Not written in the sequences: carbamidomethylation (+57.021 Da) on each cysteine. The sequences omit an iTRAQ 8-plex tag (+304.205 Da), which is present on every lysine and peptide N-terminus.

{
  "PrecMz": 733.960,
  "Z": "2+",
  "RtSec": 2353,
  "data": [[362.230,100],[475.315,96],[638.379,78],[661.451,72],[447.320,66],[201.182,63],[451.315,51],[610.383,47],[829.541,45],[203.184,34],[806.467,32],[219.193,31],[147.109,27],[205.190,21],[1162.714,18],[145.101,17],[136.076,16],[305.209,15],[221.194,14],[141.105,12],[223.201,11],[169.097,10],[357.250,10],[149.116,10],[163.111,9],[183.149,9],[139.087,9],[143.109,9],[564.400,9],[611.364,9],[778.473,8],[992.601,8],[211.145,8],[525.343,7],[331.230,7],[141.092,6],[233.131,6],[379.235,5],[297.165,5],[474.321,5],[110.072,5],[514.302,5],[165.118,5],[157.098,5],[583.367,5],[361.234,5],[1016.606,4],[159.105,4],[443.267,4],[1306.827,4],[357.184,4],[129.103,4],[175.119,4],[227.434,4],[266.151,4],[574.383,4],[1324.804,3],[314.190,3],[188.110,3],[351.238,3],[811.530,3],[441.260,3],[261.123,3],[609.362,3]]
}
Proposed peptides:
* GLYPAPLK (0.99)
Modified residues: only the fixed ones; Molecular formula: C56[13C]14H115N15[15N]2O16; Bond coverage: 6 of 7; Residues the ladder does not order: P4-A5
Labelled peaks:
362.23 → b1
475.32 → b2
638.38 → b3
661.45 → y3
447.32 → a2
451.32 → y1
610.38 → a3
829.54 → y5
806.47 → b5
136.08 → imm(Y)
305.21 → whole tag
169.10 → PA internal
183.15 → PL-CO internal
564.40 → y2
778.47 → a5
992.60 → y6
211.15 → PL internal
379.24 → PAPL internal
1016.61 → b7
266.15 → PAP internal
261.12 → YP internal

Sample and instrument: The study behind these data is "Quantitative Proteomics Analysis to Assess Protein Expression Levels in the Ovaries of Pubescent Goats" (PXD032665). The origin of the sample is Capra hircus. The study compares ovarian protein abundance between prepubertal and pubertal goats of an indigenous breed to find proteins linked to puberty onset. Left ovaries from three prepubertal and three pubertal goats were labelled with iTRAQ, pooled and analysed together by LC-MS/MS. Experimental condition: strain: Anhui white goat; material: ovary; itraq mix: prepubertal and pubertal ovaries. Protease for the digest: trypsin. Measured on Q Exactive HF.